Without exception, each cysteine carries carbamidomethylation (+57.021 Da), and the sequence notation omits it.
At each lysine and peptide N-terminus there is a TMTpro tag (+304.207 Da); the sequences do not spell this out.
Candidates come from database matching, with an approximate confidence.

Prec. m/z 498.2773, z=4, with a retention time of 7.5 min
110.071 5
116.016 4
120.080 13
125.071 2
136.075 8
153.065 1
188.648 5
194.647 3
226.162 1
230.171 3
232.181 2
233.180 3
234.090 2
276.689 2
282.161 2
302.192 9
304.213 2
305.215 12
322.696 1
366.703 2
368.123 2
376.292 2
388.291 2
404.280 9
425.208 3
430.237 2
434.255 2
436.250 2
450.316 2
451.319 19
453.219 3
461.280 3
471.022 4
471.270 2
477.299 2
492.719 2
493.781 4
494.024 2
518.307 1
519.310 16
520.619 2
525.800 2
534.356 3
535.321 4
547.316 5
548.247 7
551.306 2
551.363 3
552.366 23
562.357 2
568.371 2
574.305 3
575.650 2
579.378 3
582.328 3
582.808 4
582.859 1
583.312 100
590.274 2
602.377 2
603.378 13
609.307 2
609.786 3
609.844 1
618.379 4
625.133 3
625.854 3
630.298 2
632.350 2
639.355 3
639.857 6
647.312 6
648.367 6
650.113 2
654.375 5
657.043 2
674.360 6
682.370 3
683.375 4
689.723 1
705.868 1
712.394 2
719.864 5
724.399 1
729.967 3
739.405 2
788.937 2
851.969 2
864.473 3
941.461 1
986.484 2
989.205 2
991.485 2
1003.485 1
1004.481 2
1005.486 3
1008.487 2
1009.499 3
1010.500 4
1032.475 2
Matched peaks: 451.319 [y1], 226.162 [y1++], 552.366 [y2], 276.689 [y2++], 712.394 [y3], 404.280 [b1], 519.310 [b2], 618.379 [b3], 461.280 [b5++], 525.800 [b6++], 583.312 [b7++], 639.857 [b8++], 719.864 [b9++], 534.356 [y2-H2O], 574.305 [b7-H2O++], 376.292 [a1], 493.781 [parent-H2O++++], 494.024 [parent-NH3++++], 548.247 [FRED internal], 120.080 [imm(F)], 305.215 [whole tag]
Plausible peptides:
#1 VDVFREDLCTK	near certain
Modifications: only the fixed ones
Calculated mass: 1989.0850 Da
Precursor mass error: -2.5 ppm
Share of listed intensity explained: 52%
Bonds covered: 9 of 10
From protein: Proteasome activator complex subunit 1 (PSME1, Q06323)
Protein positions: 14-24
Protein's organism: Homo sapiens

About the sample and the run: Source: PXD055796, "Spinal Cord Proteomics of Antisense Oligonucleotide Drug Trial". Derived from Homo sapiens. Experimental condition: run type: fraction series; material: spinal cord tissue; extract: high-pH reversed-phase peptide fraction; fraction: 86. Proteolysis was carried out with trypsin. Mass spectrometer Orbitrap Astral, fragmentation HCD.